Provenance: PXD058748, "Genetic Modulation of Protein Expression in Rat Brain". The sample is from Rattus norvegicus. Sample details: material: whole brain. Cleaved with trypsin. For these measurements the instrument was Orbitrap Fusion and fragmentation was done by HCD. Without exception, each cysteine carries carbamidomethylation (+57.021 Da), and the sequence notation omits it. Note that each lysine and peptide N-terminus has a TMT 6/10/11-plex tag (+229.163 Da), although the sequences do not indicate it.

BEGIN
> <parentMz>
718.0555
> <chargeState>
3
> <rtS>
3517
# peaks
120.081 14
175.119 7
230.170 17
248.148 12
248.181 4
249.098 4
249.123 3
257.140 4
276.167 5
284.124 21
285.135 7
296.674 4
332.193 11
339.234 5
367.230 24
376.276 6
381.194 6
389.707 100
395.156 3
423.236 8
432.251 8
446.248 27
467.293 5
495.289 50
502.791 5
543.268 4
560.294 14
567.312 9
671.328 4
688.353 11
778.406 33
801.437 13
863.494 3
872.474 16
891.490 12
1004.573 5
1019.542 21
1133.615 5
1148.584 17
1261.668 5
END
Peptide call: HQPADLLEFALQHFTR (confidence 99%)
Error: +0.9 ppm; Share of listed intensity explained: 95%; Bonds covered: 15 of 15; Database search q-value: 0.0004; From protein: cAMP-dependent protein kinase type II-beta regulatory subunit (Prkar2b, P12369); Protein's organism: Rattus norvegicus; Measured neutral mass: 2151.145 Da; Order not shown by the fragments: none
Ion assignments: 175.119: y1 | 276.167: y2 | 423.236: y3 | 560.294: y4 | 688.353: y5 | 801.437: y6 | 872.474: y7 | 1019.542: y8 | 1148.584: y9 | 1261.668: y10 | 367.230: b1 | 495.289: b2 | 248.148: b2^2 | 296.674: b3^2 | 332.193: b4^2 | 778.406: b5 | 389.707: b5^2 | 891.490: b6 | 446.248: b6^2 | 1004.573: b7 | 502.791: b7^2 | 1133.615: b8 | 567.312: b8^2 | 543.268: y4-NH3 | 671.328: y5-NH3 | 381.194: b5-NH3^2 | 339.234: a1 | 467.293: a2 | 863.494: a6 | 249.123: FT internal | 257.140: HF-CO internal | 284.124: PAD internal | 285.135: HF internal | 120.081: imm. F | 230.170: tag ion